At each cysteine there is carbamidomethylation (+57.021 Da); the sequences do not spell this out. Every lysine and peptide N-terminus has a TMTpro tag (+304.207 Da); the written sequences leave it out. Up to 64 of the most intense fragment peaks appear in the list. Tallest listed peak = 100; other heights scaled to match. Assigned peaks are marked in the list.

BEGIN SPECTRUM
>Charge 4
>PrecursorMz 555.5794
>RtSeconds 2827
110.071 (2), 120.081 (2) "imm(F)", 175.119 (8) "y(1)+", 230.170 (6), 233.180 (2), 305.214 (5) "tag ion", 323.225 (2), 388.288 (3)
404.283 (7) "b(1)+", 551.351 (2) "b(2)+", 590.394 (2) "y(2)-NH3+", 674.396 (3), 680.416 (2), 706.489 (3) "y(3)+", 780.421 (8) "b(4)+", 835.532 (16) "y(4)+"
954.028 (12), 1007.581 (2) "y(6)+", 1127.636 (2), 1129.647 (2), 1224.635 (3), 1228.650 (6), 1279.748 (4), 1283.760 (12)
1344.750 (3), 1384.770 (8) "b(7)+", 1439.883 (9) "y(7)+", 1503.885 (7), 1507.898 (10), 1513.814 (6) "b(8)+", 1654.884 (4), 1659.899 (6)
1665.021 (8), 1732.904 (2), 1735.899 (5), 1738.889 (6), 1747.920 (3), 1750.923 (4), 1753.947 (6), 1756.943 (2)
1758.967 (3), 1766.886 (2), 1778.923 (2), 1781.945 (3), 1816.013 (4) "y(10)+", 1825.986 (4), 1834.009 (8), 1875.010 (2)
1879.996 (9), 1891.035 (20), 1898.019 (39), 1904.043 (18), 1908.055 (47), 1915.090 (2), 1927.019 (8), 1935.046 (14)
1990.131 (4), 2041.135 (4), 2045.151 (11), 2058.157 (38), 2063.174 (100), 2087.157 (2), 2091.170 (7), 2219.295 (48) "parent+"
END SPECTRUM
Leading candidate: VFNDKGDEVKR
Confidence in the match: probable
Molecular formula: C80[13C]21H166N20[15N]6O28
Matched intensity: 22%
Cleavages seen: 7 of 10
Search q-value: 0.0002
Order not shown by the fragments: N3-D4, G6-D7, V9-K10

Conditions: The biological source of the sample is Rattus norvegicus. Recorded for this sample: material: hippocampus; time: young adult (8 weeks old at start); tmt mix: ethanol gavage and water gavage rats; fraction: 9. Proteins were digested with trypsin. The instrument used was Q Exactive HF.